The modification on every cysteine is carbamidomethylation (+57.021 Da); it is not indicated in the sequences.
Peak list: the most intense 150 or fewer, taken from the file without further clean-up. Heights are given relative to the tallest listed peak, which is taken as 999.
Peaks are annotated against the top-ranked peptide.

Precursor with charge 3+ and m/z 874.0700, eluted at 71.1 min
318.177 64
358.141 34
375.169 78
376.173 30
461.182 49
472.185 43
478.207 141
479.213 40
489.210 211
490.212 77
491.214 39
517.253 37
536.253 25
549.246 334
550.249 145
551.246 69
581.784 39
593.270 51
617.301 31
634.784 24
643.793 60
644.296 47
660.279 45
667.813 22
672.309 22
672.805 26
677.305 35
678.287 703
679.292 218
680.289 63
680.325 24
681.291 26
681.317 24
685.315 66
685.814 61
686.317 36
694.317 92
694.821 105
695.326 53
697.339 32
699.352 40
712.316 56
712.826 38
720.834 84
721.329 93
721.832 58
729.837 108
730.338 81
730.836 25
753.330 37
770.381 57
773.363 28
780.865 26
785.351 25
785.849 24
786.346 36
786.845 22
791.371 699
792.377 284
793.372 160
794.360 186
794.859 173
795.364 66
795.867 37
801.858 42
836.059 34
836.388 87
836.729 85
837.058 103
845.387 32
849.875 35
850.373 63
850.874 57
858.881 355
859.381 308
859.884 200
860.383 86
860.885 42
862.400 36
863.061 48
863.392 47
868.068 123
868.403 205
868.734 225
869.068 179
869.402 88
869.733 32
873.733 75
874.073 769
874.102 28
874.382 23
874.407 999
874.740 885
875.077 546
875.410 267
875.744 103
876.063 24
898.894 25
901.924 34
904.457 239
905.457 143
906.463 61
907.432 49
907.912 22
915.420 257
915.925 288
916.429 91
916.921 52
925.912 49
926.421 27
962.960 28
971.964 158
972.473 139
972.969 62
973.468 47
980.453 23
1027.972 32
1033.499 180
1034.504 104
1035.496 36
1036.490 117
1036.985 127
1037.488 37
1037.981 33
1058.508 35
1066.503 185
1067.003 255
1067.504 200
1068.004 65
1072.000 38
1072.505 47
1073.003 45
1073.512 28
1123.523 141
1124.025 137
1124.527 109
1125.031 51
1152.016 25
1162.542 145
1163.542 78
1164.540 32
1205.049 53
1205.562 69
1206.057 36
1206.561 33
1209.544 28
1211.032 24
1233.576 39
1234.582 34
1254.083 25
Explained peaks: y3 at 318.177; b3-17 at 358.141; b3 at 375.169; b3 iso1 at 376.173; y4-17 at 461.182; b4-17 at 472.185; y4 at 478.207; y4 iso1 at 479.213; b4 at 489.210; b4 iso1 at 490.212; b4 iso2 at 491.214; y9^2 at 517.253; y5 at 549.246; y5 iso1 at 550.249; b10^2 at 593.270; y11^2 at 617.301; b11-18^2 at 634.784; b11^2 at 643.793; b11^2 iso1 at 644.296; y6-18 at 660.279; y12^2 at 667.813; y6 at 678.287; y6 iso1 at 679.292; y6 iso2 at 680.289; y6 iso3 at 681.291; b12-18^2 at 685.315; b12-18^2 iso1 at 685.814; b12-18^2 iso2 at 686.317; b12^2 at 694.317; b12^2 iso1 at 694.821; b12^2 iso2 at 695.326; b6 at 699.352; b13-18^2 at 720.834; b13-17^2 at 721.329; b13-17^2 iso1 at 721.832; b13^2 at 729.837; b13^2 iso1 at 730.338; b13^2 iso2 at 730.836; b7 at 770.381; y7-18 at 773.363; b14-18^2 at 785.351; b14-18^2 iso1 at 785.849; b14-18^2 iso2 at 786.346; b14-18^2 iso3 at 786.845; y7 at 791.371; y7 iso1 at 792.377; b14^2 at 794.360; b14^2 iso1 at 794.859; b14^2 iso2 at 795.364; b14^2 iso3 at 795.867; y22^3 at 836.059; y22^3 iso1 at 836.388; y22^3 iso2 at 836.729; y22^3 iso3 at 837.058; b15-18^2 at 849.875; b15-17^2 at 850.373; b15-17^2 iso1 at 850.874; b15^2 at 858.881; b15^2 iso1 at 859.381; b15^2 iso2 at 859.884; b15^2 iso3 at 860.383; prec-18^3 at 868.068; prec-18^3 iso1 at 868.403; prec-18^3 iso2 at 868.734; prec-18^3 iso3 at 869.068; prec^3 at 874.073; prec^3 iso1 at 874.407; prec^3 iso2 at 874.740; prec^3 iso3 at 875.077; y8 at 904.457; y8 iso1 at 905.457; y8 iso2 at 906.463; b8 at 907.432; b16^2 at 915.420; b16^2 iso1 at 915.925; b16^2 iso2 at 916.429; y16^2 at 925.912; y16^2 iso1 at 926.421; b17-18^2 at 962.960; b17^2 at 971.964; b17^2 iso1 at 972.473; b17^2 iso2 at 972.969; b17^2 iso3 at 973.468; b18-17^2 at 1027.972; y9 at 1033.499; y9 iso1 at 1034.504; b18^2 at 1036.490; b18^2 iso1 at 1036.985; b18^2 iso2 at 1037.488; b18^2 iso3 at 1037.981; y19^2 at 1066.503; y19^2 iso1 at 1067.003; y19^2 iso2 at 1067.504; y19^2 iso3 at 1068.004; b19^2 at 1072.000; b19^2 iso1 at 1072.505; b19^2 iso2 at 1073.003; b19^2 iso3 at 1073.512; y20^2 at 1123.523; y20^2 iso1 at 1124.025; y20^2 iso2 at 1124.527; y20^2 iso3 at 1125.031; b20^2 at 1152.016; y10 at 1162.542; y10 iso1 at 1163.542; y10 iso2 at 1164.540; y21^2 at 1205.049; y11 at 1233.576; y11 iso1 at 1234.582
Call: NPYNPIAHYDTTAEEILEACNGK (50%); or NPYNPIAHYDTTAEEIIEACNGK (50%)

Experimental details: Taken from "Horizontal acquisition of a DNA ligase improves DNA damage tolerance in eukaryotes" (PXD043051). The sample material stems from Adineta vaga. Proteolysis was carried out with trypsin. Recorded on timsTOF Pro.